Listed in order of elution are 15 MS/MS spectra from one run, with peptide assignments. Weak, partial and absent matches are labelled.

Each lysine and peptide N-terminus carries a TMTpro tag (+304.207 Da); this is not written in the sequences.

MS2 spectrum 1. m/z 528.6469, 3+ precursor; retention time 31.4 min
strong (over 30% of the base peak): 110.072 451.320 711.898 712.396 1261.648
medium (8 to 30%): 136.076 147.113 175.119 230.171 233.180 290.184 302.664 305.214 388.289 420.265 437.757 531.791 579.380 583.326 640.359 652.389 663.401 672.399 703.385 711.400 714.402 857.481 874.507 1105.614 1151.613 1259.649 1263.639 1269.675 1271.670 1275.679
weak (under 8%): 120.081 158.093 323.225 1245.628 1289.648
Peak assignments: 451.320: y(1)+ +K | 579.380: y(3)+ +GA | 874.507: b(5)+ | 437.757: b(5)++ | 531.791: b(7)++ +MG | 672.399: b(3)-NH3+ | 857.481: b(5)-NH3+ | 305.214: intact tag
Match: RVQ[+0.9840]ANMGAK - 0.60 / RVQAN[+0.9840]MGAK - 0.10

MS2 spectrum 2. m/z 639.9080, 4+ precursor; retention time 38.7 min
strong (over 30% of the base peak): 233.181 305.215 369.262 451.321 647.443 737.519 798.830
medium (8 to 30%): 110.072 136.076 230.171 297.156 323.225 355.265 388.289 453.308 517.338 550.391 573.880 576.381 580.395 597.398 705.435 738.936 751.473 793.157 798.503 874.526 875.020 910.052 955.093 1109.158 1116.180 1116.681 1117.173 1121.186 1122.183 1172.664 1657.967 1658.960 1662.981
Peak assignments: 451.321: y(1)+ +K | 550.391: y(2)+ +V | 647.443: y(3)+ +P | 597.398: y(5)++ +NK | 705.435: y(7)++ +SE | 910.052: y(11)++ | 737.519: b(1)+ +K | 369.262: b(1)++ | 453.308: b(3)++ +PA | 517.338: b(4)++ +Q | 573.880: b(5)++ +L | 738.936: b(8)++ +SEN | 955.093: b(9)++ +K | 297.156: int. PAQ | 305.215: intact tag
Match: KPAQLSENKPVK isolated at M+1 - 0.99
Mods: only the fixed ones
Calculated monoisotopic mass: 2554.5953 Da
Protein's organism: Mus musculus

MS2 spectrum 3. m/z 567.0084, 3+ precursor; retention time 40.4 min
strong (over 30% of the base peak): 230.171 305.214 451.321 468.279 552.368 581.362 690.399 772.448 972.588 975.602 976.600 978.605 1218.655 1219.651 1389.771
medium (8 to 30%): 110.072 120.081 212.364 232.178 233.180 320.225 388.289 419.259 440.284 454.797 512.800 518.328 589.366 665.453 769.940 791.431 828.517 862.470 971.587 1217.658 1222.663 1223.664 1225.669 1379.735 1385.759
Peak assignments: 451.321: y(1)+ +K | 552.368: y(2)+ +T | 454.797: y(5)++ +LRS | 305.214: intact tag
Match: LENELRSTK isolated at M+1 - 0.50

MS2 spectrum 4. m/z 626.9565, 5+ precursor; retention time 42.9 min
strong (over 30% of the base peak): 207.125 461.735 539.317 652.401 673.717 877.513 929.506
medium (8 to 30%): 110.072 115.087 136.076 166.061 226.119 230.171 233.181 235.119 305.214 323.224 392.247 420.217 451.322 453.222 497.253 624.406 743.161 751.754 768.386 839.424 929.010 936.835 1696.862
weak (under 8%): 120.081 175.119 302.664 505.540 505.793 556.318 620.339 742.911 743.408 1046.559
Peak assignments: 451.322: y(1)+ +K | 768.386: b(5)+ | 839.424: b(6)+ +A | 743.408: b(9)++ +DVK | 120.081: immonium F | 305.214: intact tag
Match: GGFSDADVKM[+15.9949]KSDPFAPK isolated at M+1 - 0.50

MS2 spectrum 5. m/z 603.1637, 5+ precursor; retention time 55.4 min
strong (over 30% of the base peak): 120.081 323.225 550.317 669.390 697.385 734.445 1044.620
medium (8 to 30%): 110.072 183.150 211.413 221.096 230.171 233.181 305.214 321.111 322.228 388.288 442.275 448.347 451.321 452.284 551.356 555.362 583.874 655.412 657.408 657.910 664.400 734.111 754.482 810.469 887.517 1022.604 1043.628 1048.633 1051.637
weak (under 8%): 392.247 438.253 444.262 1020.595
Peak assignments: 451.321: y(1)+ +K | 555.362: y(4)++ +PEK | 583.874: y(5)++ +G | 657.408: y(6)++ +F | 734.111: y(11)+++ | 392.247: b(1)+ +S | 550.317: b(3)+ +TG | 697.385: b(4)+ +F | 810.469: b(5)+ +I | 1043.628: y(10)-NH3++ | 669.390: a(4)+ | 887.517: int. PIKED | 120.081: immonium F | 305.214: intact tag | 657.910: y(6)++ isotope | 734.445: y(11)+++ isotope
Match: STGFIPIKEDFGPEKK isolated at M+2 - 0.99
Mods: only the fixed ones
Calculated monoisotopic mass: 3008.7693 Da
Protein's organism: Mus musculus

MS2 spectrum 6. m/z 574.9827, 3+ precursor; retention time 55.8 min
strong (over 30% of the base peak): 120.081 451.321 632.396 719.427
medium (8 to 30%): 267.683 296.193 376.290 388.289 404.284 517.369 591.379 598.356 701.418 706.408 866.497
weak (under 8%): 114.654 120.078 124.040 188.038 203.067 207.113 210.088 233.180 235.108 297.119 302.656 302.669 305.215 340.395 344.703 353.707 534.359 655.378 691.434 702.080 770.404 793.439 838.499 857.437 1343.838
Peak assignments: 451.321: y(1)+ +K | 598.356: y(2)+ +M[+15.9949] | 655.378: y(3)+ +G | 770.404: y(4)+ +N[+0.9840] | 857.437: y(5)+ +S | 404.284: b(1)+ +V | 517.369: b(2)+ +L | 632.396: b(3)+ +D | 719.427: b(4)+ +S | 866.497: b(5)+ +F | 534.359: y(2)-CH4SO+ | 591.379: y(3)-CH4SO+ | 706.408: y(4)-CH4SO+ | 793.439: y(5)-CH4SO+ | 701.418: b(4)-H2O+ | 376.290: a(1)+ | 691.434: a(4)+ | 838.499: a(5)+ | 203.067: int. DS | 207.113: int. SF-CO | 235.108: int. SF | 120.081: immonium F | 305.215: intact tag
Match: VLDSFSN[+0.9840]GM[+15.9949]K - 0.90
Mods: deamidation on N7 and oxidation on M9
Calculated monoisotopic mass: 1721.9155 Da
Protein's organism: Bos taurus

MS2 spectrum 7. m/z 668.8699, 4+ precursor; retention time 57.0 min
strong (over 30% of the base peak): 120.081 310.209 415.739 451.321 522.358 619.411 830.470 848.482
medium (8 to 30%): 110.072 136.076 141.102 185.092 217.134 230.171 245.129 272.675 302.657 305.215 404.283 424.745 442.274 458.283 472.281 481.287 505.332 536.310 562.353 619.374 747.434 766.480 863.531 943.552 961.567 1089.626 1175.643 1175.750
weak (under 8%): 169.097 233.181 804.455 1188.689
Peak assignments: 451.321: y(1)+ +K | 522.358: y(2)+ +A | 619.411: y(3)+ +P | 310.209: y(3)++ | 766.480: y(4)+ +F | 863.531: y(5)+ +P | 404.283: b(1)+ +V | 505.332: b(2)+ +T | 562.353: b(3)+ +G | 619.374: b(4)+ +G | 747.434: b(5)+ +Q | 848.482: b(6)+ +T | 961.567: b(7)+ +I | 1089.626: b(8)+ +Q | 1188.689: b(9)+ +V | 830.470: b(6)-H2O+ | 943.552: b(7)-H2O+ | 141.102: int. PA-CO | 169.097: int. PA | 185.092: int. SP | 217.134: int. PF-CO | 245.129: int. PF | 120.081: immonium F | 305.215: intact tag
Match: VTGGQTIQVETSSESPFPAK isolated at M+1 - 0.99
Mods: only the fixed ones
Calculated monoisotopic mass: 2670.4362 Da
Protein's organism: Mus musculus

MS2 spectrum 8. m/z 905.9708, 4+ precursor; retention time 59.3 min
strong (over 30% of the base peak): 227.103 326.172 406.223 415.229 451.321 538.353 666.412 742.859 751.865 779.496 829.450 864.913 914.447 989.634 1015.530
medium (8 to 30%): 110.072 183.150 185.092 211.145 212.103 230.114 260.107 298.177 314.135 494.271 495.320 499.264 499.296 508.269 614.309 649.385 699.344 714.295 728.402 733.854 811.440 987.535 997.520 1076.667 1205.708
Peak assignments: 451.321: y(1)+ +K | 538.353: y(2)+ +S | 666.412: y(3)+ +Q | 779.496: y(4)+ +L | 989.634: y(6)+ +PL | 495.320: y(6)++ | 1076.667: y(7)+ +S | 1205.708: y(8)+ +E | 499.296: b(2)+ +GH | 728.402: b(4)+ +TQ | 829.450: b(5)+ +T | 415.229: b(5)++ | 1015.530: b(6)+ +W | 508.269: b(6)++ | 614.309: b(8)++ +PD | 751.865: b(11)++ +TSS | 864.913: b(13)++ +PE | 914.447: b(14)++ +V | 649.385: y(3)-NH3+ | 811.440: b(5)-H2O+ | 406.223: b(5)-H2O++ | 997.520: b(6)-H2O+ | 499.264: b(6)-H2O++ | 699.344: b(10)-H2O++ | 742.859: b(11)-H2O++ | 987.535: a(6)+ | 183.150: int. PL-CO | 185.092: int. SP | 211.145: int. PL | 212.103: int. TQ-H2O | 227.103: int. PE | 230.114: int. TQ | 260.107: int. MQ | 298.177: int. SPL | 314.135: int. PDT | 326.172: int. PEV | 110.072: immonium H
Match: GHTQTWPDTSSPEVMQTQVESPLLQSK isolated at M+1 - 0.75 / GHTQTWPDTSSPEVMQ[+0.9840]TQVESPLLQSK - 0.10 / GHTQTWPDTSSPEVMQTQ[+0.9840]VESPLLQSK - 0.10
Protein's organism: Mus musculus

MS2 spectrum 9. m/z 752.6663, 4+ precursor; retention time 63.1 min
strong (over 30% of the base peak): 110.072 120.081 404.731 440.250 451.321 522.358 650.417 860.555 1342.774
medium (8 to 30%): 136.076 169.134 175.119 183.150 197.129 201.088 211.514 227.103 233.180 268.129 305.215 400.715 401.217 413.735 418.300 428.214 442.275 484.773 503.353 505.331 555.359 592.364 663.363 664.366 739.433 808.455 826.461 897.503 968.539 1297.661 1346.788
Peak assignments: 451.321: y(1)+ +K | 522.358: y(2)+ +A | 650.417: y(3)+ +Q | 860.555: y(5)+ +PL | 505.331: b(2)+ +TV | 592.364: b(3)+ +S | 739.433: b(4)+ +F | 826.461: b(5)+ +S | 897.503: b(6)+ +A | 968.539: b(7)+ +A | 1297.661: b(10)+ +EEA | 808.455: b(5)-H2O+ | 428.214: int. PSTAA | 120.081: immonium F | 305.215: intact tag
Match: TVSFSAAEEAPVPEPSTAAPLQAK isolated at M+1 - 0.90
Mods: only the fixed ones
Calculated monoisotopic mass: 3005.6207 Da

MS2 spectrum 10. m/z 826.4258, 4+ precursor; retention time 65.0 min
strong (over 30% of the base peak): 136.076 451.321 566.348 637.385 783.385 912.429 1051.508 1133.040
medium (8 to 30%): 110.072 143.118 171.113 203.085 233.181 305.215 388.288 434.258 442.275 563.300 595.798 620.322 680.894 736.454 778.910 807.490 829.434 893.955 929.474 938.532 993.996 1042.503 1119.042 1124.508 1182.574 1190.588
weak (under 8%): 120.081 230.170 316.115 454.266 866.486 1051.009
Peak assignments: 451.321: y(1)+ +K | 566.348: y(2)+ +D | 637.385: y(3)+ +A | 736.454: y(4)+ +V | 807.490: y(5)+ +A | 938.532: y(6)+ +M | 434.258: b(1)+ +E | 563.300: b(2)+ +E | 620.322: b(3)+ +G | 783.385: b(4)+ +Y | 912.429: b(5)+ +E | 1124.508: b(7)+ +PD | 778.910: b(8)++ +K | 829.434: b(9)++ +T | 893.955: b(10)++ +E | 929.474: b(11)++ +A | 993.996: b(12)++ +E | 1051.508: b(13)++ +D | 1133.040: b(14)++ +Y | 1182.574: b(15)++ +V | 1042.503: b(13)-H2O++ | 143.118: int. AV-CO | 171.113: int. AV | 203.085: int. MA | 316.115: int. AED | 136.076: immonium Y | 305.215: intact tag
Match: EEGYEPDKTEAEDYVMAVADK isolated at M+1 - 0.99
Mods: only the fixed ones
Calculated monoisotopic mass: 3300.6529 Da
Protein's organism: Mus musculus

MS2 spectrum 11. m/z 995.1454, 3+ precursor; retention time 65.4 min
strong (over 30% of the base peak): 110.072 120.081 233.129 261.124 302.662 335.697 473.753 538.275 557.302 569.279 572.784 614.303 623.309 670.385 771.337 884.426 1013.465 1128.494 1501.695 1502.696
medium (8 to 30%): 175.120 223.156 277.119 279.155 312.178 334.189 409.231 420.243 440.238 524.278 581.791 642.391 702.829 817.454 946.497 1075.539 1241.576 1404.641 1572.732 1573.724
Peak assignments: 175.120: y(1)+ +R | 312.178: y(2)+ +H | 440.238: y(3)+ +Q | 569.279: y(4)+ +E | 771.337: y(6)+ +SD | 884.426: y(7)+ +L | 1013.465: y(8)+ +E | 1128.494: y(9)+ +D | 1241.576: y(10)+ +I | 1404.641: y(11)+ +Y | 702.829: y(11)++ | 1501.695: y(12)+ +P | 1572.732: y(13)+ +A | 420.243: b(1)+ +D | 557.302: b(2)+ +H | 279.155: b(2)++ | 670.385: b(3)+ +L | 335.697: b(3)++ | 817.454: b(4)+ +F | 409.231: b(4)++ | 946.497: b(5)+ +E | 473.753: b(5)++ | 1075.539: b(6)+ +E | 538.275: b(6)++ | 581.791: b(7)++ +S | 572.784: b(7)-H2O++ | 623.309: b(8)-H2O++ | 642.391: a(3)+ | 233.129: int. PY-CO | 261.124: int. PY | 277.119: int. FE | 110.072: immonium H | 120.081: immonium F | 1502.696: y(12)+ isotope | 1573.724: y(13)+ isotope
Match: DHLFEESTFAPYIDELSDEQHR isolated at M+1 - 0.99
Mods: only the fixed ones
Calculated monoisotopic mass: 2981.4004 Da
Protein's organism: Mus musculus

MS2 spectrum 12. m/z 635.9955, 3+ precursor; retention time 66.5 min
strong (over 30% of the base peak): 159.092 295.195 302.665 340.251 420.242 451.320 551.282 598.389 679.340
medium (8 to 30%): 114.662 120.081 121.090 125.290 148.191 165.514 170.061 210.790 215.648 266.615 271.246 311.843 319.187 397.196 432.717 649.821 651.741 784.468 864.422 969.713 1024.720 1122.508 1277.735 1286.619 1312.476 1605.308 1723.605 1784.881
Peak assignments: 451.320: y(1)+ +K | 598.389: y(2)+ +F | 784.468: y(3)+ +W | 420.242: b(1)+ +N[+0.9840] | 551.282: b(2)+ +M | 679.340: b(3)+ +Q | 864.422: b(5)+ +NA | 1122.508: b(7)+ +EE | 120.081: immonium F | 159.092: immonium W
Match: N[+0.9840]MQNAEEWFK - 0.99
Mods: deamidation on N1
Calculated monoisotopic mass: 1904.9588 Da
Protein's organism: Mus musculus

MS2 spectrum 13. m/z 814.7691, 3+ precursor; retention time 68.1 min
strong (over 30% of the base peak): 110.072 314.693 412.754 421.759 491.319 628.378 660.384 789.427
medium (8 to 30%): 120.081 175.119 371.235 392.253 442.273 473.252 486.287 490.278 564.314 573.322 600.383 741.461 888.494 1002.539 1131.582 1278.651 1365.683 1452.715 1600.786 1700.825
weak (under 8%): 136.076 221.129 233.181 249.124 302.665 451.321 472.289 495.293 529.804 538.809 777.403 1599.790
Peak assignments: 175.119: y(1)+ +R | 490.278: y(4)+ +PAF | 660.384: y(6)+ +GL | 789.427: y(7)+ +E | 888.494: y(8)+ +V | 1002.539: y(9)+ +N | 1131.582: y(10)+ +E | 1278.651: y(11)+ +F | 1365.683: y(12)+ +S | 1452.715: y(13)+ +S | 1599.790: y(14)+ +F | 1700.825: y(15)+ +T | 392.253: b(1)+ +S | 491.319: b(2)+ +V | 628.378: b(3)+ +H | 314.693: b(3)++ | 741.461: b(4)+ +I | 371.235: b(4)++ | 421.759: b(5)++ +T | 495.293: b(6)++ +F | 538.809: b(7)++ +S | 777.403: b(11)++ | 473.252: y(4)-NH3+ | 412.754: b(5)-H2O++ | 486.287: b(6)-H2O++ | 529.804: b(7)-H2O++ | 573.322: b(8)-H2O++ | 600.383: a(3)+ | 221.129: int. TF-CO | 249.124: int. TF | 110.072: immonium H | 120.081: immonium F | 1600.786: y(14)+ isotope
Match: SVHITFSSFENVEGLPAFR isolated at M+1 - 0.99
Mods: only the fixed ones
Calculated monoisotopic mass: 2440.2711 Da
Protein's organism: Mus musculus

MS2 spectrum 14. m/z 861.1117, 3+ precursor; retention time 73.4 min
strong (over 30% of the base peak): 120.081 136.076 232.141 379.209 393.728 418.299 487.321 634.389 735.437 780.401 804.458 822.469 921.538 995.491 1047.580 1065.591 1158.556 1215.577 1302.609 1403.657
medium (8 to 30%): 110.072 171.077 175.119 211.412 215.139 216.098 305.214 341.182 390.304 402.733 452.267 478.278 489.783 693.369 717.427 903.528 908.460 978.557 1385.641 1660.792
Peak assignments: 175.119: y(1)+ +R | 232.141: y(2)+ +G | 379.209: y(3)+ +F | 478.278: y(4)+ +V | 693.369: y(6)+ +SQ | 780.401: y(7)+ +S | 908.460: y(8)+ +Q | 995.491: y(9)+ +S | 1158.556: y(10)+ +Y | 1215.577: y(11)+ +G | 1302.609: y(12)+ +S | 1403.657: y(13)+ +T | 1660.792: y(16)+ +GSI | 418.299: b(1)+ +L | 487.321: b(2)+ +S[-18.0106] | 634.389: b(3)+ +F | 735.437: b(4)+ +T | 822.469: b(5)+ +S | 921.538: b(6)+ +V | 978.557: b(7)+ +G | 1065.591: b(8)+ +S | 1385.641: y(13)-H2O+ | 717.427: b(4)-H2O+ | 804.458: b(5)-H2O+ | 903.528: b(6)-H2O+ | 1047.580: b(8)-H2O+ | 390.304: a(1)+ | 215.139: int. IT | 216.098: int. SQ | 120.081: immonium F | 136.076: immonium Y | 305.214: intact tag
Match: LS[-18.0106]FTSVGSITSGYSQSSQVFGR - 0.90
Mods: dehydration on S2
Calculated monoisotopic mass: 2580.3145 Da
Protein's organism: Mus musculus

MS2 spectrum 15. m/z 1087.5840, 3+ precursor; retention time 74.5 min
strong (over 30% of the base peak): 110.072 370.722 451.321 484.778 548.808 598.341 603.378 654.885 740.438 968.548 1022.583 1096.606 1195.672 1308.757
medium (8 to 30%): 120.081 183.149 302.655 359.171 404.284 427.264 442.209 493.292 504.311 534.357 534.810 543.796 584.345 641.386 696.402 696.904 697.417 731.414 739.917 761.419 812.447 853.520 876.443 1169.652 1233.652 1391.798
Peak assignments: 451.321: y(1)+ +K | 761.419: y(3)+ +YM[+15.9949] | 876.443: y(4)+ +D | 543.796: y(6)++ +PL | 1233.652: y(7)+ +F | 504.311: b(2)+ +AQ | 603.378: b(3)+ +V | 740.438: b(4)+ +H | 370.722: b(4)++ | 853.520: b(5)+ +L | 427.264: b(5)++ | 968.548: b(6)+ +D | 484.778: b(6)++ | 1096.606: b(7)+ +Q | 548.808: b(7)++ | 1195.672: b(8)+ +V | 598.341: b(8)++ | 1308.757: b(9)+ +I | 654.885: b(9)++ | 534.357: y(2)-CH4SO+ | 697.417: y(3)-CH4SO+ | 812.447: y(4)-CH4SO+ | 1022.583: y(6)-CH4SO+ | 1169.652: y(7)-CH4SO+ | 1391.798: b(10)-H2O+ | 696.402: b(10)-H2O++ | 739.917: b(11)-H2O++ | 359.171: int. PFN | 110.072: immonium H | 120.081: immonium F | 696.904: b(10)-H2O++ isotope
Match: AQVHLDQVITSPFNTAFPLDYM[+15.9949]K isolated at M+1 - 0.65 / AQVHLDQVITSPFN[+0.9840]TAFPLDYM[+15.9949]K - 0.30
Protein's organism: Mus musculus

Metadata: Derived from Mus musculus. The study used XRNAX RNA-protein interactome capture after UV crosslinking of mouse brain homogenates to profile RNA-bound proteins in dysmyelinated (shiverer) brain compared with wild type, alongside whole brain proteomics. Homogenization by cryo-pulverization or Dounce homogenization was also compared. Samples were TMT-multiplexed, so each run holds several conditions. Sample details: material: whole brain. The protein sample was treated with trypsin for digestion. MS2 spectra: HCD, acquired on Q Exactive HF-X.